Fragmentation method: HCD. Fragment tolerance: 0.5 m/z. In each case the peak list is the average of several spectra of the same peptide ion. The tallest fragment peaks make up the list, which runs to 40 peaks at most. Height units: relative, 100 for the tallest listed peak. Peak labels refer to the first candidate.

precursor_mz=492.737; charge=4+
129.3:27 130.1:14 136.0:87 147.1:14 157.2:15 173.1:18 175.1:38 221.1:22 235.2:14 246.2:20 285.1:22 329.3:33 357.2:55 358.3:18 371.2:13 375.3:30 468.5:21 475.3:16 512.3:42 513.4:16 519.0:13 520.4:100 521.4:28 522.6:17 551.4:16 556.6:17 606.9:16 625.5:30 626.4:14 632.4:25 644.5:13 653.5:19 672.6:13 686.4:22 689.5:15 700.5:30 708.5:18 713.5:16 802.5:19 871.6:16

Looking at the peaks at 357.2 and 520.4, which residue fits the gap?
Gap: 163.2 | Match: tyrosine (Y) | Residue mass: 163.1

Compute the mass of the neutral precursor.
Computed: 1966.919 Da. Method: (m/z − 1.00728) × 4.

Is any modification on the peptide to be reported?
Yes. Reportable: oxidation on M11.

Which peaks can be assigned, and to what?
136.0 imm Y, 157.2 y1-H2O, 175.1 y1, 329.3 a3, 357.2 b3, 358.3 b3 M+1, 375.3 y3, 468.5 y7++, 512.3 y4, 513.4 y4 M+1, 520.4 b4, 521.4 b4 M+1, 625.5 y5, 626.4 y5 M+1, 672.6 b11++, 686.4 b6-H2O

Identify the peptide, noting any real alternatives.
1. RSIYPSAEEYM[Oxidation]IHAER	secure, 99%

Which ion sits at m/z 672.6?
m/z 672.6, ion b11++, the first 11 residues (RSIYPSAEEYM), charge 2+.

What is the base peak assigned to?
Ion b4 is the peak at m/z 520.4: the first 4 residues (RSIY), charge 1+.

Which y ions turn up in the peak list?
y1, y3, y4, y5 and y7.

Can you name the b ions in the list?
b3, b4 and b11.